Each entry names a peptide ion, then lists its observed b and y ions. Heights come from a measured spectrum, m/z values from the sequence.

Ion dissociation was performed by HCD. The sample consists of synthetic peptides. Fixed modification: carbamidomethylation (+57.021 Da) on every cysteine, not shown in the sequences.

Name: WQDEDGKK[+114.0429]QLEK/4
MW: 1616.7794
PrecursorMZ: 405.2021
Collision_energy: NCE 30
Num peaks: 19
147.113 81 y1+
259.153 5 y4++
276.155 41 y2+
296.515 40 y6+++
315.145 12 b2+
315.522 6 y7+++
380.222 4 y5++
389.239 46 y3+
430.172 17 b3+
444.269 100 y6++
448.218 3 b10+++
472.780 68 y7++
491.232 5 b11+++
517.298 29 y4+
530.293 54 y8++
559.215 5 b4+
594.815 12 y9++
652.328 8 y10++
759.436 18 y5+

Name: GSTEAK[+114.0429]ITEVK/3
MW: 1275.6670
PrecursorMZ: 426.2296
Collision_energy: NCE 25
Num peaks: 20
145.061 18 b2+
147.113 21 y1+
238.639 7 y4++
246.181 43 y2+
295.181 4 y5++
344.667 2 b6++
375.151 2 b4+
375.224 11 y3+
416.250 20 y6++
446.188 4 b5+
451.769 27 y7++
476.271 100 y4+
516.290 10 y8++
566.814 42 y9++
589.356 62 y5+
610.330 3 y10++
688.326 18 b6+
801.410 2 b7+
831.493 7 y6+
902.531 19 y7+

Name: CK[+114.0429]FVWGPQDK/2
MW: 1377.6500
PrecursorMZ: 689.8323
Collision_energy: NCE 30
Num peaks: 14
147.113 15 y1+
262.140 17 y2+
403.176 29 b2+
487.251 36 y4+
544.273 100 y5+
550.244 30 b3+
609.817 4 y9++
649.313 23 b4+
730.352 96 y6+
829.420 45 y7+
835.392 17 b5+
892.413 7 b6+
976.489 94 y8+
1117.525 3 b8+

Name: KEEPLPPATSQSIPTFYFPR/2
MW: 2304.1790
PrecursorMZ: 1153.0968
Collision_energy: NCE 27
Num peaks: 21
272.172 7 y2+
387.187 14 b3+
419.240 6 y3+
484.240 2 b4+
582.303 5 y4+
597.324 61 b5+
694.377 6 b6+
854.938 100 y15++
862.467 2 b8+
927.472 36 y7+
960.007 17 y17++
963.515 3 b9+
1024.528 10 y18++
1040.556 2 y8+
1127.588 2 y9+
1342.679 8 y11+
1378.721 14 b13+
1443.727 6 y12+
1611.817 12 y14+
1708.869 58 y15+
1919.006 5 y17+

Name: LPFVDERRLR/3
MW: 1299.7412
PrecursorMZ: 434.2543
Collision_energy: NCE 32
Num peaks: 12
175.119 28 y1+
211.144 3 b2+
288.203 12 y2+
300.706 18 y4++
365.228 57 y5++
422.741 7 y6++
444.304 3 y3+
472.275 26 y7++
507.280 5 b8++
545.809 100 y8++
594.336 70 y9++
1013.553 4 b8+

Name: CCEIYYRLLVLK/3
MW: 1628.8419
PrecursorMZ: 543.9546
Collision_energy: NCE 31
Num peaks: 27
147.113 51 y1+
260.197 30 y2+
321.069 20 b2+
359.265 8 y3+
371.271 4 y6++
450.111 20 b3+
452.803 15 y7++
472.349 2 y4+
523.215 13 b7++
534.334 81 y8++
563.195 6 b4+
579.757 43 b8++
585.433 3 y5+
590.876 49 y9++
636.299 20 b9++
655.398 100 y10++
685.833 5 b10++
726.259 2 b5+
735.413 54 y11++
742.375 1 b11++
904.598 4 y7+
1045.423 2 b7+
1067.661 8 y8+
1158.507 5 b8+
1180.745 2 y9+
1271.591 7 b9+
1370.660 4 b10+

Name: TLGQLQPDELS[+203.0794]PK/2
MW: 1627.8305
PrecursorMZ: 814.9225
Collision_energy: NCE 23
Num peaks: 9
215.139 55 b2+
244.166 36 y2+
272.160 8 b3+
400.219 54 b4+
513.303 61 b5+
641.362 100 b6+
853.441 2 b8+
982.484 5 b9+
1095.568 18 b10+

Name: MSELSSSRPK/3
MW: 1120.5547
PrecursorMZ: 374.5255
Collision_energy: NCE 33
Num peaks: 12
147.113 7 y1+
219.080 3 b2+
244.166 10 y2+
287.669 3 y5++
348.122 2 b3+
387.727 4 y7++
400.267 4 y3+
452.248 1 y8++
487.299 17 y4+
574.331 40 y5+
661.363 100 y6+
774.447 42 y7+